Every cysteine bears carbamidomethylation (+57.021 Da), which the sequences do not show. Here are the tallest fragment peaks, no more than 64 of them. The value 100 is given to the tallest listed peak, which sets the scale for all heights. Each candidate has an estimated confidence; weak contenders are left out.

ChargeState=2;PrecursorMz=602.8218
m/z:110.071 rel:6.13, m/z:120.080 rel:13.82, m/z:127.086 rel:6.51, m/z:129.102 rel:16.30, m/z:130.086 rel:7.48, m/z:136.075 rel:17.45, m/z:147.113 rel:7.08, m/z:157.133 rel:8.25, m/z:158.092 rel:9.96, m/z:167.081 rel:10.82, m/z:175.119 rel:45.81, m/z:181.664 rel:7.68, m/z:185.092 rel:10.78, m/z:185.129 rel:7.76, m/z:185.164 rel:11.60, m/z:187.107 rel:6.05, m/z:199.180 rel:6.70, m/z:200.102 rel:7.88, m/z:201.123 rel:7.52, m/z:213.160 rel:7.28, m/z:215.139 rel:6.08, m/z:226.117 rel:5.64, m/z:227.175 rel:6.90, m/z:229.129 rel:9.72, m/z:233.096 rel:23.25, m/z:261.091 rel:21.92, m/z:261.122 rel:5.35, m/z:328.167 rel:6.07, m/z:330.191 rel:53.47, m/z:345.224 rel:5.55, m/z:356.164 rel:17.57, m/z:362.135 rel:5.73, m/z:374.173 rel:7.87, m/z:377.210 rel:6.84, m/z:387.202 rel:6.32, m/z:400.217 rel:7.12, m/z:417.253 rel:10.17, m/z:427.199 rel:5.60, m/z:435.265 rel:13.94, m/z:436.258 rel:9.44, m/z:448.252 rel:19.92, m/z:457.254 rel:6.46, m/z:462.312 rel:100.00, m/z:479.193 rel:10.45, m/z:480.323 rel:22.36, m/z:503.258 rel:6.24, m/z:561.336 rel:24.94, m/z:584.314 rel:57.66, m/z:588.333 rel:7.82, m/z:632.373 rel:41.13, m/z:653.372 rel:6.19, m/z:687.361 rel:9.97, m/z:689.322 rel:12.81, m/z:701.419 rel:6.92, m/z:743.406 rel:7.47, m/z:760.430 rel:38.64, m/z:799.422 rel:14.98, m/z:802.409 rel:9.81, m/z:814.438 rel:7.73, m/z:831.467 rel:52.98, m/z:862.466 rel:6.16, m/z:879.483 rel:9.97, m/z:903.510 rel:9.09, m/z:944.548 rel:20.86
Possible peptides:
- EMLAQAIATTR - near certain
Mods: none
Formula: C50H89N15O17S
Theoretical neutral mass: 1203.6282 Da
Bond coverage: 8 of 10
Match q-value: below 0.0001
Species: Mycobacterium tuberculosis
Measured neutral mass: 1203.629 Da
Fragment ions:
158.092	y(1)-NH3+
175.119	y(1)+
233.096	a(2)+
261.091	b(2)+
356.164	b(3)-H2O+
374.173	b(3)+
377.210	y(3)+
427.199	b(4)-H2O+
448.252	y(4)+
561.336	y(5)+
632.373	y(6)+
743.406	y(7)-NH3+
760.430	y(7)+
814.438	y(8)-NH3+
831.467	y(8)+
944.548	y(9)+

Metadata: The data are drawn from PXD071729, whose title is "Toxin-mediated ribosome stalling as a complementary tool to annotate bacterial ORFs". Taxonomy: Mycobacterium tuberculosis H37Rv. The proteins were cleaved with trypsin. The data come from Orbitrap Eclipse.